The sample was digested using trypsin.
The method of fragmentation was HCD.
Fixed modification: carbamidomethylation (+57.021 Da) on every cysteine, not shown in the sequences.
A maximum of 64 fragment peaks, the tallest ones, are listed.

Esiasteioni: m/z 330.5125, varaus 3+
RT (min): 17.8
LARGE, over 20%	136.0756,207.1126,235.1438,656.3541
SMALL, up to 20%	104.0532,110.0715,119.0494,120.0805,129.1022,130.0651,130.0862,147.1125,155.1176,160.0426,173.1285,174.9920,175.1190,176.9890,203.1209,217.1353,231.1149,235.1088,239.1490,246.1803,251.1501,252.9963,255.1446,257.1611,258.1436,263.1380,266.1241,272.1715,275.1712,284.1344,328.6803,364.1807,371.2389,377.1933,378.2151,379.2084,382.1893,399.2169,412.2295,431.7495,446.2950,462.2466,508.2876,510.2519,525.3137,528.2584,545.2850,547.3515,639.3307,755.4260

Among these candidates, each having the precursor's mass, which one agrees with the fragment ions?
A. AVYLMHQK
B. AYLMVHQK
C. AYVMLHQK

Candidate C: AYVMLHQK. A count of matched b and y ions gives 5 for A, 6 for B and 9 for C.

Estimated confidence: 99%
Assigned peaks:
  104.0532 imm. M
  110.0715 imm. H
  129.1022 y1-H2O
  130.0862 y1-NH3
  136.0756 imm. Y
  147.1125 y1
  203.1209 VM-CO internal
  207.1126 a2
  231.1149 VM internal
  235.1088 b2
  235.1438 YV-CO internal
  251.1501 LH internal
  257.1611 y2-H2O
  258.1436 y2-NH3
  263.1380 YV internal
  266.1241 HQ internal
  275.1712 y2
  328.6803 y5++
  378.2151 y6++
  379.2084 LHQ internal
  382.1893 MLH internal
  412.2295 y3
  508.2876 y4-NH3
  510.2519 MLHQ internal
  525.3137 y4
  639.3307 y5-NH3
  656.3541 y5
  755.4260 y6